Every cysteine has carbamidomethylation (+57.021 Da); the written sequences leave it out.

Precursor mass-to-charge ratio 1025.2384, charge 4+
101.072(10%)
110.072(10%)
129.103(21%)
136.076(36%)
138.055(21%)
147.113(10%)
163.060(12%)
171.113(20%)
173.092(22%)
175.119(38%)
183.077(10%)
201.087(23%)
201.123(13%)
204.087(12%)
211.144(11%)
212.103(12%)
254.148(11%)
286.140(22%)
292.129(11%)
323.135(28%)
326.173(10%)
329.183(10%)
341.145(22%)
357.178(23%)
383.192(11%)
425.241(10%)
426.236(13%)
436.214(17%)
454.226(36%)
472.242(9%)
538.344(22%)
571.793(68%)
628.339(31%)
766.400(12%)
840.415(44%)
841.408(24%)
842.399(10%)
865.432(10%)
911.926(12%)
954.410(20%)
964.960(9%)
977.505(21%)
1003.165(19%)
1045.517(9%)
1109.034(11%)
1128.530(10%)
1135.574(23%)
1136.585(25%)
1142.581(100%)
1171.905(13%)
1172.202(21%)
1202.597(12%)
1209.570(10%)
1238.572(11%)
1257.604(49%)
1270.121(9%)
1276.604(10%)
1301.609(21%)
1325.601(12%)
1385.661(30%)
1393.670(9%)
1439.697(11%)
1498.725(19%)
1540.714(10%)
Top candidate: EAASLLEAGEERPGEQSQGTQSQGSALQDPECFAHLLR as its M+1 isotope (high)
Modifications: only the fixed ones; Calculated monoisotopic mass: 4095.9192 Da; Species: Homo sapiens; Measured neutral mass: 4096.924 Da (M+1 peak); Residues whose order the peaks leave open: E1-A2, A3-L5, L6-Q21, Q23-A26, E31-A34, H35-L37
Identified fragments: 175.119 -> y1 +R | 538.344 -> y4 +HLL | 1045.517 -> y8 | 1142.581 -> y9 +P | 571.793 -> y9++ | 1257.604 -> y10 +D | 1385.661 -> y11 +Q | 1498.725 -> y12 +L | 964.960 -> y17++ | 201.087 -> b2 +EA | 472.242 -> b5 +ASL | 1128.530 -> b22++ | 183.077 -> b2-H2O | 341.145 -> b4-H2O | 454.226 -> b5-H2O | 1393.670 -> b14-NH3 | 173.092 -> a2 | 201.123 -> int SL | 329.183 -> int GSAL | 357.178 -> int LQD | 101.072 -> Imm-Q | 110.072 -> Imm-H

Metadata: organism=Homo sapiens. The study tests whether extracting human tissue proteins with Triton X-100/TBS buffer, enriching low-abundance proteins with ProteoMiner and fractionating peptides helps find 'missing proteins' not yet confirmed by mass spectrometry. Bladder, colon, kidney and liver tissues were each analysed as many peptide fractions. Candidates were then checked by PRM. Sample conditions: material: liver tissue; method: LC-MS/MS, Q Exactive HF. The protease here was trypsin. Fragment ions were generated by HCD.